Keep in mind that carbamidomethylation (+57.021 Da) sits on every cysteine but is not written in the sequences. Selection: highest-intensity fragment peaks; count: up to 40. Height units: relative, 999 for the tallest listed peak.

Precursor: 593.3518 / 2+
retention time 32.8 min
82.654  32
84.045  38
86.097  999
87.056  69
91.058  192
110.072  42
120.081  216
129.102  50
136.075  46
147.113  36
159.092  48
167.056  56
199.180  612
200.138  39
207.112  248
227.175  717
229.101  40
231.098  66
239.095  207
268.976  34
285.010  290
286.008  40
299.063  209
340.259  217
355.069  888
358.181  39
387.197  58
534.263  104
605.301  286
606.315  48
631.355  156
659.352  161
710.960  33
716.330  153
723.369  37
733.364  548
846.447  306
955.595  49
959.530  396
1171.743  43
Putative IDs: {"LLLIQAFRPD": "99%"}
Chemical formula: C56H92N14O14
Precursor mass error: -2.3 ppm
Share of listed intensity explained: 61%
From protein: Cytoplasmic dynein 1 heavy chain 1 (DYNC1H1, Q14204)
Position in protein: 3990-3999
Protein's organism: Homo sapiens
Residues whose order the peaks leave open: P9-D10
Explained peaks: Imm-L/I at 86.097, b2 at 227.175, a2 at 199.180, y6 at 733.364, y8 at 959.530, y7 at 846.447, y5 at 605.301, b3 at 340.259, Imm-F at 120.081, y6-NH3 at 716.330, y4 at 534.263, y2 at 231.098, y3 at 387.197, y6-H2O²⁺ at 358.181, Imm-Q-NH3 at 84.045

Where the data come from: organism=Homo sapiens. These are HCD spectra.